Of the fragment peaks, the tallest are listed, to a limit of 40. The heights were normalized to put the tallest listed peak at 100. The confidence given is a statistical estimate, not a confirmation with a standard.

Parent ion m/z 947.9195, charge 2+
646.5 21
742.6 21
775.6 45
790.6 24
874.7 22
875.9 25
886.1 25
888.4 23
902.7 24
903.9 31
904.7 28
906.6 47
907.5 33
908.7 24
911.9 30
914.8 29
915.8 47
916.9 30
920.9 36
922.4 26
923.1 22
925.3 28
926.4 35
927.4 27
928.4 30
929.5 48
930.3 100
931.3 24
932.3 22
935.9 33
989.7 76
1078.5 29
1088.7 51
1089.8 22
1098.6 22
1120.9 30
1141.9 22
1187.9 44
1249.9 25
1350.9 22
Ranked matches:
1. GDDQEYVVDVEDLNER	90%
Modified residues: none; Formula: C78H119N21O34; Mass error: +0.9 ppm; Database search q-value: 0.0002; Protein: AAA+ ATPase domain-containing protein (SELMODRAFT_89990, D8RAV1); Taxon: Selaginella moellendorffii; Neutral mass: 1893.824 Da; Order taken from the database: G1-E5, D12-R16
Annotated peaks: y8 at 989.7 | y9 at 1088.7 | b8 at 906.6 | y6 at 775.6 | y10 at 1187.9 | b8 13C at 907.5 | b10 at 1120.9 | b11 at 1249.9 | b7-NH3 at 790.6 | y9 13C at 1089.8 | y11 at 1350.9 | y7 at 874.7 | y5 at 646.5

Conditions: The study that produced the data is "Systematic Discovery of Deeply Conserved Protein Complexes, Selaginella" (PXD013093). The sample under study is from Selaginella moellendorffii. Recorded for this sample: run type: fraction series; material: green tissue; extract: native protein extract, size exclusion chromatography; fraction: SEC fraction 05. The digesting enzyme was trypsin. Acquired on Orbitrap Fusion Lumos. Fragments were measured at unit resolution, so match them within 0.5 m/z.